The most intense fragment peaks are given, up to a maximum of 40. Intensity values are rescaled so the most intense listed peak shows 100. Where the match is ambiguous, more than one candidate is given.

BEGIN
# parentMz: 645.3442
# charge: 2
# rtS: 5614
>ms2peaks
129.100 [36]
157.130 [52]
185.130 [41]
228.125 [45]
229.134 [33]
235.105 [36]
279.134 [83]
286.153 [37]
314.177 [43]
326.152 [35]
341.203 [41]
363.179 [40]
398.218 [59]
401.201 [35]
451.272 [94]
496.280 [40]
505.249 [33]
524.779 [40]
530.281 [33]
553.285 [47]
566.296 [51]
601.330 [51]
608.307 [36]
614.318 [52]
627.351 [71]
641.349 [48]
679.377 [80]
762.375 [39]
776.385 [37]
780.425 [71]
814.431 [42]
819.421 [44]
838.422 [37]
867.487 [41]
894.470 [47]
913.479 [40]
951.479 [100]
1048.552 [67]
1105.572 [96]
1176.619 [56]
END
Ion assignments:
451.27  y3
566.30  y4
679.38  y5
780.43  y6
894.47  y7
951.48  y8
1048.55  y9
524.78  y9++
1105.57  y10
553.29  y10++
1176.62  y11
185.13  b2
Leading candidate: IAGPGNTIDYIR (high)
Mods: none
Calculated mass: 1288.6776 Da
Precursor error: -2.9 ppm
Cleavages seen: 9 of 11
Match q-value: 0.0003
Precursor neutral mass: 1288.674 Da
Residues the ladder does not order: Y10-R12

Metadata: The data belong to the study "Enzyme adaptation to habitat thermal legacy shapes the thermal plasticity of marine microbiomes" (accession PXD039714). Protein cleavage by trypsin. These spectra were measured on TripleTOF 5600.